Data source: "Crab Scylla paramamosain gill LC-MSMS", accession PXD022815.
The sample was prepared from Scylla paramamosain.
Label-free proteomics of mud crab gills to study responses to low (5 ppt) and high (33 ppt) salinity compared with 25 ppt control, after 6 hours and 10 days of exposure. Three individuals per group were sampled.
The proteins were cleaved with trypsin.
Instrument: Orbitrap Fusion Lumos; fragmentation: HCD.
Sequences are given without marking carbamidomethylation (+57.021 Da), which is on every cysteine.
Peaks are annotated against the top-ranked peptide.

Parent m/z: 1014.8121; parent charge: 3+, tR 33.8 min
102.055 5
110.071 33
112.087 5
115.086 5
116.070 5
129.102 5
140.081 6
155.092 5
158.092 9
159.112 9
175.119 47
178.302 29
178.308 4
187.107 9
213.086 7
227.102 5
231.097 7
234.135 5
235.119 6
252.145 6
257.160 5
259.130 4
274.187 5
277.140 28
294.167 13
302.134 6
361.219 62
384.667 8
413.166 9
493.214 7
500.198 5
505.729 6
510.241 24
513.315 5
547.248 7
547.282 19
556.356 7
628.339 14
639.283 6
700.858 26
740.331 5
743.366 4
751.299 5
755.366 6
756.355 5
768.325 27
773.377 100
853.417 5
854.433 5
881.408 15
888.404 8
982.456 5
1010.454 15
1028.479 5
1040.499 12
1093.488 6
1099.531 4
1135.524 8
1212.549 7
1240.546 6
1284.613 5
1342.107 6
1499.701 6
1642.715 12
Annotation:
ion	m/z
y1	175.119
y2	274.187
y3	361.219
y5	547.282
y7	773.377
y8	888.404
y13²⁺	700.858
b2	294.167
b4	510.241
b5	639.283
b6	768.325
b6²⁺	384.667
b7	881.408
b8	1010.454
b8²⁺	505.729
b10	1240.546
b14	1642.715
b20²⁺	1135.524
y1-NH3	158.092
y2-NH3	257.160
y7-H2O	755.366
y7-NH3	756.355
y12-NH3	1284.613
b2-NH3	277.140
b4-NH3	493.214
b6-NH3	751.299
b9-H2O	1093.488
b9-H2O²⁺	547.248
a6	740.331
a7	853.417
a8	982.456
a10	1212.549
SV-CO internal	159.112
SV internal	187.107
DP internal	213.086
PE internal	227.102
ET internal	231.097
SVD internal	302.134
DPEA internal	413.166
PEADS internal	500.198
Imm-E	102.055
Imm-H	110.071
Imm-R-NH3	112.087
Candidate: HRTDEEIETETSVDVGSLRDPEADSVR
Confidence: 0.99
Mods: none; Calculated monoisotopic mass: 3041.4174 Da; Precursor mass error: -1.0 ppm; Species: Scylla paramamosain; Precursor neutral mass: 3041.414 Da; Stretches of unproven order: H1-R2, T3-D4, T9-E10, T11-D14, V15-R19, P21-E22, A23-D24